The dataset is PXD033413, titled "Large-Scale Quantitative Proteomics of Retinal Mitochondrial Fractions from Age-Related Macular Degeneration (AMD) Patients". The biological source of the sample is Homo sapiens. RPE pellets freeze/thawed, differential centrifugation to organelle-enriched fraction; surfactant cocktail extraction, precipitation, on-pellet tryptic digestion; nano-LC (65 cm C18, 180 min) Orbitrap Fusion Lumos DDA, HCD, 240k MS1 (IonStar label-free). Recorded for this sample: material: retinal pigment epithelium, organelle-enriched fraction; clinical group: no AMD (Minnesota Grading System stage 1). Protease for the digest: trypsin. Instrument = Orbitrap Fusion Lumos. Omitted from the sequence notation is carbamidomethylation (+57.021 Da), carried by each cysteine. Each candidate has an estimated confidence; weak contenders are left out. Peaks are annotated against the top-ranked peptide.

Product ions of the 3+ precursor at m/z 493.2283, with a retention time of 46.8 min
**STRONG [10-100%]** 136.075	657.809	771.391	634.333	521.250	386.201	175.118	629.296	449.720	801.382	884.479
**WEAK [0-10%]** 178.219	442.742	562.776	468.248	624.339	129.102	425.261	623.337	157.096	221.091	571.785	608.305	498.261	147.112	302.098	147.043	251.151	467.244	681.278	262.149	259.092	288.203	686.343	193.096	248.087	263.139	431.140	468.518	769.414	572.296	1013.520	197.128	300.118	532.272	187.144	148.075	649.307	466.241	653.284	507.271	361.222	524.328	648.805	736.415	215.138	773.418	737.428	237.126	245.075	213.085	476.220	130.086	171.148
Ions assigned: 175.118 (y1), 262.149 (y2), 361.222 (y3), 521.250 (y4), 634.333 (y5), 771.391 (y6), 386.201 (y6^2), 884.479 (y7), 442.742 (y7^2), 1013.520 (y8), 507.271 (y8^2), 571.785 (y9^2), 629.296 (y10^2), 657.809 (y11^2), 221.091 (b2), 498.261 (y8-18^2), 562.776 (y9-18^2), 648.805 (y11-18^2), 193.096 (a2), 245.075 (DE internal), 251.151 (LH internal), 259.092 (EE internal), 302.098 (GDE internal), 431.140 (GDEE internal), 136.075 (imm(Y)), 649.307 (y11-18^2 M+1)
Hits:
* YGDEELHLCVSR | 99%
Chemical formula: C62H96N18O22S
Precursor error: -2.5 ppm
Explained intensity: 64%
Protein: Insulin receptor (INSR, P06213)
Protein positions: 891-902